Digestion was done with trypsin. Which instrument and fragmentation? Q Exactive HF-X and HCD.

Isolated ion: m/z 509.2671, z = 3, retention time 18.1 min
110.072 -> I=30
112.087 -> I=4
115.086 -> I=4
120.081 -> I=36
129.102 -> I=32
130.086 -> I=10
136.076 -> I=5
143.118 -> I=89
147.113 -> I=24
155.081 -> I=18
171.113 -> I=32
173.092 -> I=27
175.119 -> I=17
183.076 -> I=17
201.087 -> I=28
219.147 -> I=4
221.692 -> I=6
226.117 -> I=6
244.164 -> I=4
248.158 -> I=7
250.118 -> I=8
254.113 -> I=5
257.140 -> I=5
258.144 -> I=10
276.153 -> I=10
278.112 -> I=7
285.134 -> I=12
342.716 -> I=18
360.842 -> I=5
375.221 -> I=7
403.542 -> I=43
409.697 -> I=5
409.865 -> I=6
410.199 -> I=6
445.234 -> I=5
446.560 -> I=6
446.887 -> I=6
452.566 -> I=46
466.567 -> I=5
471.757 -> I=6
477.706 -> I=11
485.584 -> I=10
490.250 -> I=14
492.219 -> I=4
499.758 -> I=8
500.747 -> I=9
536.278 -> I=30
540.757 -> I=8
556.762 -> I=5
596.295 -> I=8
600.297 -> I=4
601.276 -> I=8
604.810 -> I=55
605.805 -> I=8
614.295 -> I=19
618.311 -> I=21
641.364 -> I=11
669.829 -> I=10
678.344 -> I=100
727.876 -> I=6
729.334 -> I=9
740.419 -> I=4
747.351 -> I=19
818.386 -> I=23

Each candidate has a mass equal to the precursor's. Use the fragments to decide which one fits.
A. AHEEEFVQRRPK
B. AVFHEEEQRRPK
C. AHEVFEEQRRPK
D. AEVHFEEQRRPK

B
Matched b and y fragment ions: 4 for A, 9 for B, 5 for C and 6 for D.

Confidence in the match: firm
Assignments:
imm(H): 110.072
imm(R-17): 112.087
imm(F): 120.081
y1-18: 129.102
y1-17: 130.086
a2: 143.118
y1: 147.113
b2: 171.113
y2: 244.164
FH-28 internal: 257.140
FH internal: 285.134
y5^2: 342.716
y9^3: 403.542
y10^3: 452.566
y7^2: 471.757
y11^3: 485.584
y8^2: 536.278
y9-17^2: 596.295
y9^2: 604.810
y10-17^2: 669.829
y10^2: 678.344
y11^2: 727.876
Probably mixed in: EAAEQDVEK (2+), giving b2 201.087, y2 276.153, y3 375.221, y4 490.250, y5 618.311, y6 747.351, y7 818.386